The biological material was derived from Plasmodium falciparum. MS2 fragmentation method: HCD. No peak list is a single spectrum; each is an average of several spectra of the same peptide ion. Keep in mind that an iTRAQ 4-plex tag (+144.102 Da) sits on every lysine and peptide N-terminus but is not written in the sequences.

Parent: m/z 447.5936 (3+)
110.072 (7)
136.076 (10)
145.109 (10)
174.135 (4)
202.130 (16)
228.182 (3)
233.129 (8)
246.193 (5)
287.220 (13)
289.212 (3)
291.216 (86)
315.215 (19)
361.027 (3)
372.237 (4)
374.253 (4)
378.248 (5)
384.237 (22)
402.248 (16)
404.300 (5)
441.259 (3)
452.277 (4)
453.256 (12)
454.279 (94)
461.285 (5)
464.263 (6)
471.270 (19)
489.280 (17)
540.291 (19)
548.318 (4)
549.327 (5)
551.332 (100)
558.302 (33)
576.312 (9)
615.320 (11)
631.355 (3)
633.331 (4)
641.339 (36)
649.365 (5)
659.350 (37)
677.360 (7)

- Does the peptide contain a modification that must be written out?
  No, none.

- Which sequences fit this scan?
  GISSSTLPYK (0.99)

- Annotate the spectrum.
  291.216	y(1)
454.279	y(2)
551.332	y(3)
202.130	b(1)
315.215	b(2)
402.248	b(3)
489.280	b(4)
576.312	b(5)
677.360	b(6)
384.237	b(3)-H2O
471.270	b(4)-H2O
558.302	b(5)-H2O
659.350	b(6)-H2O
174.135	a(1)
287.220	a(2)
374.253	a(3)
461.285	a(4)
548.318	a(5)
649.365	a(6)
136.076	immonium Y
145.109	cleaved tag

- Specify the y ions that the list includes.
  y1, y2 and y3.